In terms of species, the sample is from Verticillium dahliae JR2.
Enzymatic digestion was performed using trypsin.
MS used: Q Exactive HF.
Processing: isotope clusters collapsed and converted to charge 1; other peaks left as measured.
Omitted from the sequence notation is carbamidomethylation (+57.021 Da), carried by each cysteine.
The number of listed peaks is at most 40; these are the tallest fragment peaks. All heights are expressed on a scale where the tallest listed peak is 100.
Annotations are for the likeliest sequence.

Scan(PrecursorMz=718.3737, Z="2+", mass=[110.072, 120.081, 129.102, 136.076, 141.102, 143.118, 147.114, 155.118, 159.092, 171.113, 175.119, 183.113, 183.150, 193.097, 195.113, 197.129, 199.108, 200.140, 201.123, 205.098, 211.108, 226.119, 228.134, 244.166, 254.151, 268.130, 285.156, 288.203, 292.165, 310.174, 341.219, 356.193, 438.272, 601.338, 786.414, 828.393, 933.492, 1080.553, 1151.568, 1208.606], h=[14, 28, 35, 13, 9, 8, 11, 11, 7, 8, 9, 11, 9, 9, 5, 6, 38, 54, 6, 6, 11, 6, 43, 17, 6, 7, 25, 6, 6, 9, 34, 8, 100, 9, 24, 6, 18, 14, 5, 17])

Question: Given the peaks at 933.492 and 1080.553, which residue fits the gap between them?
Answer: Peak-to-peak difference 147.061; matches phenylalanine (F), residue mass 147.068.

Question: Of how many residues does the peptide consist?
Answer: Peptide length = 13 residues.

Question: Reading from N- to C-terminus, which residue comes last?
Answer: Lysine (K)

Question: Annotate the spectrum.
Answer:
  438.272 y4
  200.140 a2
  228.134 b2
  129.102 y1-H2O
  341.219 y3
  120.081 F immonium
  285.156 b3
  786.414 y7
  933.492 y8
  1208.606 y11
  244.166 y2
  1080.553 y9
  136.076 Y immonium
  147.114 y1
  211.108 b2-NH3
  601.338 y5
  356.193 b4
  171.113 internal LG
  143.118 internal LG-CO
  268.130 b3-NH3
  205.098 internal FG
  292.165 internal PPP
  195.113 internal PP

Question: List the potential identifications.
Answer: NLGAFFGQYPPPK
Reliability: 0.99

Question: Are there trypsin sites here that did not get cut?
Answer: None.

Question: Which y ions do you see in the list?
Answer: y1, y2, y3, y4, y5, y7, y8, y9 and y11.

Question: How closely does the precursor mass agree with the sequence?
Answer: By calculation the m/z is 718.3721, which means an error of +2.3 ppm.